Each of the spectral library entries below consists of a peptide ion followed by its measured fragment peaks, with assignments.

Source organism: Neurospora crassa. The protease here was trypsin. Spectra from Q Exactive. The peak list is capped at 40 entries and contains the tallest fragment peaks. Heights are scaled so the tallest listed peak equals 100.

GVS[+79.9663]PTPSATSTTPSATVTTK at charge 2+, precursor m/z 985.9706
112.05 23
129.10 28 a2
136.06 29
139.09 15 b2-18
147.11 24 y1
152.06 23
157.10 18 b2
167.08 48 internal PS-18
171.11 18 internal PT-28
185.09 23 internal PS
199.11 16 internal PT
221.09 17
224.10 21
226.12 21 b3-98
238.12 25 internal PSA-18
248.16 29 y2
250.12 31
256.13 22 internal PSA
265.06 16 internal S[+79.9663]P
268.13 48
323.17 22 b4-98
324.10 39 b3
339.17 38
348.10 19
349.21 55 y3
357.18 27 internal TPSA
406.21 58
424.22 50 b5-98
448.28 21 y4
504.19 15 b5-18
549.33 20 y5
725.38 15 y15^2+
804.45 100 y8
858.94 19 y18-98^2+
859.44 22 y18-98^2+ M+1
905.50 24 y9
1006.55 18 y10
1093.58 31 y11
1194.63 32 y12
1449.74 43 y15
Certainty: confident, 98%

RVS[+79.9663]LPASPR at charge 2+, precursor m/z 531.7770
110.07 14
112.05 6
112.09 14 imm R-17
115.09 11
120.08 21
122.07 11
127.09 8
129.10 36
130.09 16
136.06 12
136.08 11
141.10 9 internal PA-28
147.11 17
152.06 8
155.08 6
157.10 8 internal SP-28
157.11 6 y1-18
158.09 9 y1-17
167.08 9 internal SP-18
169.10 7 internal PA
175.12 33 y1
185.09 6 internal SP
197.13 6
218.15 8
255.15 21 y2-17
272.17 13 y2
304.10 6
325.20 11 b3-98
438.29 8 b4-98
469.29 8
473.79 7
474.28 21
482.79 100 precursor-98^2+
491.80 33
527.29 13 y5
551.33 8
640.38 8 y6
693.40 8 b7-98
709.40 7 y7-98
808.47 6 y8-98
Certainty: confident, 99%

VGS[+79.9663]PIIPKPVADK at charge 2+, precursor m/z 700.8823
102.06 22
112.05 12
120.08 25
129.10 37 a2
130.09 17 y1-17
139.09 13 b2-18
147.11 29 y1
152.06 14
157.10 14 b2
157.13 15
167.08 23
173.13 35
175.12 22
183.15 22
201.12 24
211.14 29
226.12 21 b3-98
226.15 36
228.13 27
244.17 17
247.11 36
252.17 23
268.17 11 internal PVA
280.17 100
310.18 13
324.10 10 b3
333.18 14 y3
341.22 56
355.20 11
383.19 12 internal PVAD
422.28 11 internal PKPV
436.26 13 b5-98
450.27 11
511.29 12 y5-18
529.30 55 y5
549.34 11 b6-98
573.85 11 y11-98^2+
608.34 12 internal PKPVAD
754.45 75 y7
867.53 30 y8
Certainty: confident, 99%